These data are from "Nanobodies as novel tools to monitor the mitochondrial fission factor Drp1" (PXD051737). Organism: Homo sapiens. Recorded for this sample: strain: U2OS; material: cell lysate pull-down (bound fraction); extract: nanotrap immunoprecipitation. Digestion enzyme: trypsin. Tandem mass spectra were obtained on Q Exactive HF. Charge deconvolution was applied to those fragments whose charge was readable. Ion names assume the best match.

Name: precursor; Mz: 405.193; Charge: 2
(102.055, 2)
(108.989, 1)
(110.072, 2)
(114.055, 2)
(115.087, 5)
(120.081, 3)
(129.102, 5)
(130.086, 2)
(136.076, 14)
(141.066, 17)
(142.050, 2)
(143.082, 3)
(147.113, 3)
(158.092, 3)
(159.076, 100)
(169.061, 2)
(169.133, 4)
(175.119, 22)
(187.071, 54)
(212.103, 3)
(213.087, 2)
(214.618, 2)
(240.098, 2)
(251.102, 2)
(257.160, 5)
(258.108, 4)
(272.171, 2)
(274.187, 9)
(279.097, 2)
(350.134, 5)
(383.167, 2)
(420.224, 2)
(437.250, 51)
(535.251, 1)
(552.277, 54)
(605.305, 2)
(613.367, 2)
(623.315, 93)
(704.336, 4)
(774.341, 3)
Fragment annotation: [(115.087, "int(AA-CO)"), (136.076, "Y immonium"), (143.082, "int(AA)"), (158.092, "y1-NH3+"), (159.076, "a2+"), (169.061, "b2-H2O+"), (175.119, "y1+"), (187.071, "b2+"), (240.098, "b3-H2O+"), (258.108, "b3+"), (420.224, "y3-NH3+"), (437.250, "y3+"), (535.251, "y4-NH3+"), (552.277, "y4+"), (605.305, "y5-H2O+"), (623.315, "y5+")]
Leading candidate: DAADVYR (low, 60%); DAADYVR (very low, 30%)